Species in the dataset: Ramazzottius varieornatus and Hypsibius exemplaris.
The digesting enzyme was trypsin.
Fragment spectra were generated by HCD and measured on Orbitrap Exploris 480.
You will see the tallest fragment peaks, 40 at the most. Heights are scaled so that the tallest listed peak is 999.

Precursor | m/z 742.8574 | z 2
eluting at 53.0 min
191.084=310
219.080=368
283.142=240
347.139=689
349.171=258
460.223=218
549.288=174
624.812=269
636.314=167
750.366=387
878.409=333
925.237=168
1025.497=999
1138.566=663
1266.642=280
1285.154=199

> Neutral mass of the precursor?
1483.700 Da, i.e. (m/z − 1.00728) × 2.

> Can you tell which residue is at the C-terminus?
Lysine, K.

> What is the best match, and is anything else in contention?
  M[Oxidation]AQLFQNSTVSDK, probability 0.99

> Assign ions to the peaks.
  349.171 y3 +SDK
  549.288 y5 +TV
  636.314 y6 +S
  750.366 y7 +N
  878.409 y8 +Q
  1025.497 y9 +F
  1138.566 y10 +L
  1266.642 y11 +Q
  219.080 b2 +M[Oxidation]A
  347.139 b3 +Q
  460.223 b4 +L
  624.812 y11-H2O^2
  283.142 b3-CH4SO
  191.084 a2